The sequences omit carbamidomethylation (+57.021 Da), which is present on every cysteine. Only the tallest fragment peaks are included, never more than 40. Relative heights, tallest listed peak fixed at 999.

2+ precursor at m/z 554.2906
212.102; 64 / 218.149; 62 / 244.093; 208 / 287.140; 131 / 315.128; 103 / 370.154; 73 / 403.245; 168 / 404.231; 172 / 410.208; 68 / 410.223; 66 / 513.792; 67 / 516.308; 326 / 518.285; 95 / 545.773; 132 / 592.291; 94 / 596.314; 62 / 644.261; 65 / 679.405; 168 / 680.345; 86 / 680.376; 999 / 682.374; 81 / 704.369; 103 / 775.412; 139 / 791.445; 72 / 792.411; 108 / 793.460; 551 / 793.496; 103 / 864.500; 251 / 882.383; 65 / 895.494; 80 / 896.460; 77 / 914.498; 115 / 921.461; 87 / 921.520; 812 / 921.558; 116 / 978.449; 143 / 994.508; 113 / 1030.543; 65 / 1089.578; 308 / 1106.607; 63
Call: GEGAIYLWAK [0.99]
Formula: C53H78N12O14 | Calculated monoisotopic mass: 1106.5760 Da | Error: -8.5 ppm | Bonds covered: 6 of 9 | Neutral mass: 1106.567 Da | Residues whose order the peaks leave open: G1-E2, Y6-L7, A9-K10
Peaks accounted for:
212.102; 64 [unknown] / 218.149; 62 [y2] / 244.093; 208 [b3] / 287.140; 131 [unknown] / 315.128; 103 [b4] / 370.154; 73 [unknown] / 403.245; 168 [unknown] / 404.231; 172 [y3] / 410.208; 68 [b5-H2O] / 410.223; 66 [unknown] / 513.792; 67 [unknown] / 516.308; 326 [unknown] / 518.285; 95 [unknown] / 545.773; 132 [unknown] / 592.291; 94 [unknown] / 596.314; 62 [unknown] / 644.261; 65 [unknown] / 679.405; 168 [unknown] / 680.345; 86 [unknown] / 680.376; 999 [y5] / 682.374; 81 [unknown] / 704.369; 103 [b7] / 775.412; 139 [unknown] / 791.445; 72 [unknown] / 792.411; 108 [unknown] / 793.460; 551 [y6] / 793.496; 103 [unknown] / 864.500; 251 [y7] / 882.383; 65 [unknown] / 895.494; 80 [unknown] / 896.460; 77 [unknown] / 914.498; 115 [unknown] / 921.461; 87 [unknown] / 921.520; 812 [y8] / 921.558; 116 [unknown] / 978.449; 143 [unknown] / 994.508; 113 [unknown] / 1030.543; 65 [unknown] / 1089.578; 308 [unknown] / 1106.607; 63 [unknown]

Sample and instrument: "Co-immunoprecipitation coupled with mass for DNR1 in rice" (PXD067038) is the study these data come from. The sample is from Oryza sativa. Anti-Flag co-immunoprecipitation from ZH11/pAct::DNR1-Flag rice extract, 3xFlag peptide elution, SDS-PAGE, in-gel trypsin digestion; nanoLC (UltiMate 3000) Q-Exactive HF-X DDA, Mascot search. The sample: strain: Zhonghua 11; genotype: pAct::DNR1-Flag transgenic; treatment: anti-Flag co-immunoprecipitation of DNR1-Flag; extract: anti-Flag immunoprecipitate, gel band. The peptides result from digestion with trypsin. Ion dissociation was performed by CID.